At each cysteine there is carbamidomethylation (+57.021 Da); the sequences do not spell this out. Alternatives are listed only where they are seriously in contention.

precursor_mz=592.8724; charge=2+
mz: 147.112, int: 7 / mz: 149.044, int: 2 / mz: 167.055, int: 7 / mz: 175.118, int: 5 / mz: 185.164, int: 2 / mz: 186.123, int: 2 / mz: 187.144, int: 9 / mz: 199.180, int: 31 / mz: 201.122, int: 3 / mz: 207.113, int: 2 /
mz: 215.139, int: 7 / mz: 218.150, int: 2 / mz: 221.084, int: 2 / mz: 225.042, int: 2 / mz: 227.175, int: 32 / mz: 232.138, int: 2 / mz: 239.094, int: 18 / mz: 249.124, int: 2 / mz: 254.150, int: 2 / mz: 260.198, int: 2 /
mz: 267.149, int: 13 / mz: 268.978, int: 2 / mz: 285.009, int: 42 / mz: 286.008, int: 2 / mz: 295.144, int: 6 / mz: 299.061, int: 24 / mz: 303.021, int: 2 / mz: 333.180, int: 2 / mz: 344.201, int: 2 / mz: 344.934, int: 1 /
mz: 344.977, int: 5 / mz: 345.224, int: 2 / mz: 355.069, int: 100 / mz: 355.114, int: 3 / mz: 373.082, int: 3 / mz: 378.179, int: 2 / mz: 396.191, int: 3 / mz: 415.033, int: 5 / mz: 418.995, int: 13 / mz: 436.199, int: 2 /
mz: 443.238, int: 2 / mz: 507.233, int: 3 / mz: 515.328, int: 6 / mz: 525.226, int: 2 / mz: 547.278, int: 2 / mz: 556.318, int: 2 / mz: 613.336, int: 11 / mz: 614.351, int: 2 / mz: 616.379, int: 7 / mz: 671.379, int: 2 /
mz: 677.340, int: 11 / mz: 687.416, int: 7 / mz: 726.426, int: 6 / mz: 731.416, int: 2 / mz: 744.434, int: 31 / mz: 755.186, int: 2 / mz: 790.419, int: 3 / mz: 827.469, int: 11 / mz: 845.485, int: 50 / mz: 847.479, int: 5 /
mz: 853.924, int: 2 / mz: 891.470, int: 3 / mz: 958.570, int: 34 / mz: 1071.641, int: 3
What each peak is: 175.118 is y1 | 199.180 is a2 | 227.175 is b2 | 232.138 is y2 | 345.224 is y3 | 515.328 is y5 | 616.379 is y6 | 687.416 is y7 | 726.426 is y8-H2O | 744.434 is y8 | 827.469 is y9-H2O | 845.485 is y9 | 958.570 is y10 | 1071.641 is y11
Best match: ILITGATGLIGR
Estimated probability: 99%
PTMs: none | Molecular formula: C53H97N15O15 | Mass error: +1.2 ppm | Bond coverage: 10 of 11 | From protein: Cell division inhibitor SULA (sulA, Q6ML18) | Location: 3-14 | Taxon: Bdellovibrio bacteriovorus

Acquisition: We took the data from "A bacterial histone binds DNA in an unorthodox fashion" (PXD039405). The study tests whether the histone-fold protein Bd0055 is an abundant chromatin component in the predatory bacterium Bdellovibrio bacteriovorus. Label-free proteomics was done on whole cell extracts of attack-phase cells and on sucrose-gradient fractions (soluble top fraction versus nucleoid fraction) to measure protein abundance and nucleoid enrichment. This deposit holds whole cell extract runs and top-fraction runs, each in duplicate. Experimental condition: organism: Bdellovibrio bacteriovorus; material: cells; extract: whole cell extract; method: Q Exactive, HCD, 120 min gradient. Protein digestion was performed with trypsin. The technique used to fragment the peptides was HCD.